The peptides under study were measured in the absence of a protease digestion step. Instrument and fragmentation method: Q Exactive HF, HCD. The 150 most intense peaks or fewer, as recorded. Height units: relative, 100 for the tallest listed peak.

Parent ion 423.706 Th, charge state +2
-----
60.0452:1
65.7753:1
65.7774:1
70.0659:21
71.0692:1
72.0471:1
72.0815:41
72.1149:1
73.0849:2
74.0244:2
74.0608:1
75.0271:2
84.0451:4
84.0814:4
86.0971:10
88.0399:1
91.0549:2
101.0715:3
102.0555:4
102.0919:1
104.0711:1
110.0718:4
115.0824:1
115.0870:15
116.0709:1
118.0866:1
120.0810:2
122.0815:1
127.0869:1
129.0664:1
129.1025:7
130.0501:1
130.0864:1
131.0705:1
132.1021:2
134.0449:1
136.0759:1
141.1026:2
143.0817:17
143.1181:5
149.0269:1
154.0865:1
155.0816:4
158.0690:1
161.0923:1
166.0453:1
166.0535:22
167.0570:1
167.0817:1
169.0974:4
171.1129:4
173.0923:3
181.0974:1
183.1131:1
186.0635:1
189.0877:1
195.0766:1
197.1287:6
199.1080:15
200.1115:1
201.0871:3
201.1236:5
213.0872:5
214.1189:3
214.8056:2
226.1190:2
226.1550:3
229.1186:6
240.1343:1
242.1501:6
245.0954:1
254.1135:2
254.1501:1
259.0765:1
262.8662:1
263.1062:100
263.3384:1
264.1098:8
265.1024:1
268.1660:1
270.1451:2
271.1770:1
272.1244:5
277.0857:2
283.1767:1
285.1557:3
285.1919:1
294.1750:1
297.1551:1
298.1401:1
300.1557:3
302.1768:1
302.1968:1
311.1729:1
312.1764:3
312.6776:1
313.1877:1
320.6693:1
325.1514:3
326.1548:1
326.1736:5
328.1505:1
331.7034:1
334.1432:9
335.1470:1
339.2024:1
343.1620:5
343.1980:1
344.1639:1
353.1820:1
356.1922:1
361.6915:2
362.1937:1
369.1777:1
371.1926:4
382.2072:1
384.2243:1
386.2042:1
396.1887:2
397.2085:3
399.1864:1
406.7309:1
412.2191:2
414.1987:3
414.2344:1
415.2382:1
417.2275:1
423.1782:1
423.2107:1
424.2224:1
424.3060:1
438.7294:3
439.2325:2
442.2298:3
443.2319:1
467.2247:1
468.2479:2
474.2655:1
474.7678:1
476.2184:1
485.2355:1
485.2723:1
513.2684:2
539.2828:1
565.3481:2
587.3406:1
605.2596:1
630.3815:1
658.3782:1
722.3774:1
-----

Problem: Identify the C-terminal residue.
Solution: Methionine, i.e. M.

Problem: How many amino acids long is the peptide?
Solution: Number of residues: 9.

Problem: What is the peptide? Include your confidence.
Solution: AAVEAAAPM(+15.99) [99%]

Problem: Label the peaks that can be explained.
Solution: immonium P = 70.07, immonium P iso1 = 71.07, immonium V = 72.08, immonium V iso1 = 73.08, immonium E-H2O = 84.05, immonium E = 102.06, a2 = 115.09, int AP-CO = 141.10, b2 = 143.08, int AV-CO = 143.12, y1 = 166.05, y1 iso1 = 167.06, int AP = 169.10, int AV = 171.11, int EA-CO = 173.09, y2-CH4SO = 199.11, y2-CH4SO iso1 = 200.11, int EA = 201.09, int VE-CO = 201.12, int AAA = 214.12, int VE = 229.12, int AAP = 240.13, b3 = 242.15, y2-H2O = 245.10, int EAA-H2O = 254.11, y2 = 263.11, y2 iso1 = 264.11, y3-CH4SO = 270.15, int EAA = 272.12, int AVE = 300.16, int AAAP = 311.17, y3 = 334.14, y3 iso1 = 335.15, int EAAA = 343.16, a4 = 343.20, int EAAA iso1 = 344.16, b4-H2O = 353.18, b4 = 371.19, y5-CH4SO = 412.22, a5 = 414.23, a5 iso1 = 415.24, b5 = 442.23, b5 iso1 = 443.23, y5 = 476.22, a6 = 485.27, b6 = 513.27, y6 = 605.26

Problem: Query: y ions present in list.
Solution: y1, y2, y3, y5 and y6.

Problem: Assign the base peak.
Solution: At m/z 263.1062 the ion is y2, which denotes the last 2 residues (PM), charge 1+.

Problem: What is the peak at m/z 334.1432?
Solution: The signal at m/z 334.1432 corresponds to y3, namely the last 3 residues (APM), charge 1+.

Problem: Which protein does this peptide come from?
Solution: MMS19 nucleotide excision repair protein homolog (MMS19, Q96T76), residues 5 to 13.